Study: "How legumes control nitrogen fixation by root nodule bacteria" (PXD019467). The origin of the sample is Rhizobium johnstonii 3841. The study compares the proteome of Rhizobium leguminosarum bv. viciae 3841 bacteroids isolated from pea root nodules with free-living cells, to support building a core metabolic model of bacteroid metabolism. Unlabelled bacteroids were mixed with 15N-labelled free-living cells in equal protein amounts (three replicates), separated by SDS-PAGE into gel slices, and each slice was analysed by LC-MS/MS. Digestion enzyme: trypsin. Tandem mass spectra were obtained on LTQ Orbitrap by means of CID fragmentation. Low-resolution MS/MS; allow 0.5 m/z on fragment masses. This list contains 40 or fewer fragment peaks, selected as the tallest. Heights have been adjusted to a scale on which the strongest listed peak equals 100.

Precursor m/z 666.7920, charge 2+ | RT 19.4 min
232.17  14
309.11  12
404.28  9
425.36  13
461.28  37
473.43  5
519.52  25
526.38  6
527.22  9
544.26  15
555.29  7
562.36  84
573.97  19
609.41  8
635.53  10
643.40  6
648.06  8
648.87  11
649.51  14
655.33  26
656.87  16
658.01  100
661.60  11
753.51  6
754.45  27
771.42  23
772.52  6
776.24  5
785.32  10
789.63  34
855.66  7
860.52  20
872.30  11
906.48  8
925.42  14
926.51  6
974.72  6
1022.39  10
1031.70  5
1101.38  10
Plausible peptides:
* DADGNAQVTGGDGR (99%)
Modifications: none; Elemental formula: C50H81N19O24; Precursor mass error: -0.6 ppm; Explained intensity: 73%; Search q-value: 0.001; Species: Rhizobium johnstonii; Observed mass: 1331.569 Da
Fragment assignments:
232.17  14 = y2
309.11  12 = unassigned
404.28  9 = y4
425.36  13 = unassigned
461.28  37 = y5
473.43  5 = b5
519.52  25 = unassigned
526.38  6 = b6-H2O
527.22  9 = b6-NH3
544.26  15 = b6
555.29  7 = unassigned
562.36  84 = y6
573.97  19 = y12(2+)
609.41  8 = y13(2+)
635.53  10 = unassigned
643.40  6 = y7-H2O
648.06  8 = unassigned
648.87  11 = unassigned
649.51  14 = unassigned
655.33  26 = b7-NH3
656.87  16 = unassigned
658.01  100 = precursor-H2O(2+)
661.60  11 = y7
753.51  6 = b8-H2O
754.45  27 = b8-NH3
771.42  23 = b8
772.52  6 = unassigned
776.24  5 = unassigned
785.32  10 = unassigned
789.63  34 = y8
855.66  7 = unassigned
860.52  20 = y9
872.30  11 = b9
906.48  8 = unassigned
925.42  14 = unassigned
926.51  6 = unassigned
974.72  6 = y10
1022.39  10 = unassigned
1031.70  5 = y11
1101.38  10 = b12